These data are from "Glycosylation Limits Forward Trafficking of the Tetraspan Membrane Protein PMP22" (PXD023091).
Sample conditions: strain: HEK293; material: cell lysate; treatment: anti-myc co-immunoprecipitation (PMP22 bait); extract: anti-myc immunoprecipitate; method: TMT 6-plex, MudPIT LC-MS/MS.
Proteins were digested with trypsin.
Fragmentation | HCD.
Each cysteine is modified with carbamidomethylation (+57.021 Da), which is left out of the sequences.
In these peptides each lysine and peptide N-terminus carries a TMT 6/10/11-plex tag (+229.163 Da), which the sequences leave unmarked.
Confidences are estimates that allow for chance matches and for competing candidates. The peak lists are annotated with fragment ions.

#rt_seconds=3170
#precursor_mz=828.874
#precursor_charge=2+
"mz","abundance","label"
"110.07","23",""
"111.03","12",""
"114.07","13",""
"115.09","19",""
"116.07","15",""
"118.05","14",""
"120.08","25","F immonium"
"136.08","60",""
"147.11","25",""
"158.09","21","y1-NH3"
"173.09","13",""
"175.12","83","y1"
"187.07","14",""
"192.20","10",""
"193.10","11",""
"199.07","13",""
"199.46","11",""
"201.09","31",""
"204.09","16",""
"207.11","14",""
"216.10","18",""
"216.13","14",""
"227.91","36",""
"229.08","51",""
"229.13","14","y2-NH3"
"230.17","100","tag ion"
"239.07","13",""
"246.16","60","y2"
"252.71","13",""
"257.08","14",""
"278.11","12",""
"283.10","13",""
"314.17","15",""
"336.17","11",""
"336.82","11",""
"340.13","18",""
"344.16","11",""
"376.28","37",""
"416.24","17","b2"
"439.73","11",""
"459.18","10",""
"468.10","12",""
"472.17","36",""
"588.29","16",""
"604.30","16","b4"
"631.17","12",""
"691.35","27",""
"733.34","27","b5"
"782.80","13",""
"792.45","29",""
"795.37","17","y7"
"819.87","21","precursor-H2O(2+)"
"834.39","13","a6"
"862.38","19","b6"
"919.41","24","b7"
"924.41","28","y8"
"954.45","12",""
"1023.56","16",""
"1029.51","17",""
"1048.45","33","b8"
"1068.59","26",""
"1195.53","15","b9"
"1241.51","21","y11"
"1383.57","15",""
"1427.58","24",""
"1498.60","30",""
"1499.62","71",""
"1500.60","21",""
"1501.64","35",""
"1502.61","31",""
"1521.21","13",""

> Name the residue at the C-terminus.
Arginine, i.e. R.

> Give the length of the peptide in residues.
The peptide is 13 residues long.

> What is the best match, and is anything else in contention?
GEGMEEGEFSEAR (0.99)